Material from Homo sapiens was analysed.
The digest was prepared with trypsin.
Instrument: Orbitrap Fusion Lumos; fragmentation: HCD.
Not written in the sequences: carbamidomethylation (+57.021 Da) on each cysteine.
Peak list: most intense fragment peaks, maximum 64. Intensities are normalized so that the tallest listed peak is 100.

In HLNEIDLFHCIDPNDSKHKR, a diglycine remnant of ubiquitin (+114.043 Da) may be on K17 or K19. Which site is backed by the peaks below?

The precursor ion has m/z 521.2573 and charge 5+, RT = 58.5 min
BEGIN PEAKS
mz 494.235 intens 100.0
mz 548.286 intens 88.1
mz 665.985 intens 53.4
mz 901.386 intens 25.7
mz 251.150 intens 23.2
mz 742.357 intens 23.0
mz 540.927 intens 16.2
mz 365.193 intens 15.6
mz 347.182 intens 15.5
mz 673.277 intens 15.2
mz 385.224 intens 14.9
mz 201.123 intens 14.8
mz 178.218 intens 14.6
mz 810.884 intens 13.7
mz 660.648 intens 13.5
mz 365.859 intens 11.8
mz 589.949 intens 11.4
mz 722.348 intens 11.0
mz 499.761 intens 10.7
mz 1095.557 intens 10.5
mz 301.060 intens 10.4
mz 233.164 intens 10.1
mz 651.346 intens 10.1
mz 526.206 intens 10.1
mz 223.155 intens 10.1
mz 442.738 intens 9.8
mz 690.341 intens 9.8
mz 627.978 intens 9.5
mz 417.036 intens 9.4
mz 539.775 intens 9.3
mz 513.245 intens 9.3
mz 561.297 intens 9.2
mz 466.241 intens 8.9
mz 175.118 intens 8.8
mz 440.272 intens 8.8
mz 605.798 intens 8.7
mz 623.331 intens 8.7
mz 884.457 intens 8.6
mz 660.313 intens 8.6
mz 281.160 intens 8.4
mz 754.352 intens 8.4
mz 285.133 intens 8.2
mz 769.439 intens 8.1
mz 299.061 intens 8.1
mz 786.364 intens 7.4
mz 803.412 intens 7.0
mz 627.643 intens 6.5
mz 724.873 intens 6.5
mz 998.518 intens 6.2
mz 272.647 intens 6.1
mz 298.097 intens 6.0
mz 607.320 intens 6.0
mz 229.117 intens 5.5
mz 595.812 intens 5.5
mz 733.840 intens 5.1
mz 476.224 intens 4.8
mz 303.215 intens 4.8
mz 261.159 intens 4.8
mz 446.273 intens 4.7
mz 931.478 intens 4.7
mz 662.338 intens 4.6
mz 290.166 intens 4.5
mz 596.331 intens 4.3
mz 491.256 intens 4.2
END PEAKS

Site assignment: K17 (HLNEIDLFHCIDPNDSK[GG]HKR). Fits K17, not K19: y2 at 303.215 and y3 at 440.272.

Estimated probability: 0.99
Fragment annotation:
| m/z | ion |
|---|---|
| 175.12 | y1 |
| 201.12 | int. ID-CO |
| 223.16 | a2 |
| 229.12 | int. ID |
| 233.16 | int. LF-CO |
| 251.15 | b2 |
| 261.16 | int. LF |
| 285.13 | int. FH |
| 298.10 | int. HC |
| 303.22 | y2 |
| 347.18 | b3-H2O |
| 365.19 | b3 |
| 365.86 | y8+++ |
| 385.22 | y5++ |
| 440.27 | y3 |
| 442.74 | y6++ |
| 466.24 | a4 |
| 476.22 | b4-H2O |
| 494.24 | b4 |
| 499.76 | y7++ |
| 513.25 | int. DLFH |
| 526.21 | int. HCID |
| 539.78 | y8-NH3++ |
| 540.93 | y12+++ |
| 548.29 | y8++ |
| 589.95 | y13+++ |
| 605.80 | y9++ |
| 607.32 | b5 |
| 627.64 | y14+++ |
| 627.98 | y14+++ isotope |
| 662.34 | y10++ |
| 665.99 | y15+++ |
| 722.35 | b6 |
| 733.84 | y11-NH3++ |
| 742.36 | y11++ |
| 754.35 | b12++ |
| 769.44 | y5 |
| 810.88 | y12++ |
| 998.52 | y7 |
| 1095.56 | y8 |